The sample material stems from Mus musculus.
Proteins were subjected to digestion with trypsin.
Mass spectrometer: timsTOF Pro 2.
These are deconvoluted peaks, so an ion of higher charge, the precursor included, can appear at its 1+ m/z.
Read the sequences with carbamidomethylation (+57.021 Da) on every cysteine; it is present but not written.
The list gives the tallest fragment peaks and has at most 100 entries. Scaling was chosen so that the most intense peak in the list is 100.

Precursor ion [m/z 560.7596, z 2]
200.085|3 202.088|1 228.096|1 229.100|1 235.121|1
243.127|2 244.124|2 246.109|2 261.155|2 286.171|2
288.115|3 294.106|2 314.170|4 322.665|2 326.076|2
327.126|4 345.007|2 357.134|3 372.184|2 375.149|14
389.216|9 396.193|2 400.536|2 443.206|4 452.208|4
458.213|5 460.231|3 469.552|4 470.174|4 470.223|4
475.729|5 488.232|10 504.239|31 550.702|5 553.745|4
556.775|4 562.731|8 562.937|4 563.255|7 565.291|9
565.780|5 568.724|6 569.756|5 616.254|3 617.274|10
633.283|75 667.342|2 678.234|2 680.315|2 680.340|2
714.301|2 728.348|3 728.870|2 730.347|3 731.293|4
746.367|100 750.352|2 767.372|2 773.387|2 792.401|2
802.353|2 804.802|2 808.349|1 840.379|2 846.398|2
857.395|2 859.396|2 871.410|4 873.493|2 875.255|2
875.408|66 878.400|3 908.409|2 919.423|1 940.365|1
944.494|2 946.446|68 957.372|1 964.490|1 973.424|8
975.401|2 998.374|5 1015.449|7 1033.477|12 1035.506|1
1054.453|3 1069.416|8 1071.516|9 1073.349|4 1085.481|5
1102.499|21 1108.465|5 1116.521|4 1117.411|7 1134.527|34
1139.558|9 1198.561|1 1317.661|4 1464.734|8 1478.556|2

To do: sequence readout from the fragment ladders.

The precursor has m/z 560.7596 and charge 2+, which gives a neutral mass of 1119.505 Da.

From the C-terminus, the y series, with water plus one proton (19.018) as its origin:
y2 261.155: +242.137 = possibly E + L/I, or K + N (order not shown)
y3 389.216: +128.061 = Q
y4 504.239: +115.023 = D
y5 633.283: +129.044 = E
y6 746.367: +113.084 = L/I
y7 875.408: +129.041 = E
y8 946.446: +71.038 = A
y9 1033.477: +87.031 = S
Going from the last y ion to the whole peptide (MH+): 87.03 = S

b ladder (N-terminus first), start = proton (1.007):
b ion 246.109: +245.102 = possibly M + N (order not shown)
b ion 375.149: +129.040 = E
b ion 488.232: +113.083 = L/I
b ion 617.274: +129.042 = E

So far the sequence reads SSAELEDQ<gap 242.137>, with masses in place of the unread parts. Leu and Ile weigh the same, so both are written L.

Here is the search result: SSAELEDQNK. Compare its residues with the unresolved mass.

242.137 = NK (calculated 242.138)
Peptide mass: 1119.504 Da (calculated).

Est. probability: 99%
Ions assigned:
mz,ion
261.155,y2 +NK
389.216,y3 +Q
504.239,y4 +D
633.283,y5 +E
746.367,y6 +L
875.408,y7 +E
946.446,y8 +A
1033.477,y9 +S
246.109,b3 +SSA
375.149,b4 +E
488.232,b5 +L
617.274,b6 +E
372.184,y3-NH3
616.254,y5-NH3
728.348,y6-H2O
857.395,y7-H2O
228.096,b3-H2O
470.223,b5-H2O
957.372,b9-NH3
314.170,int AEL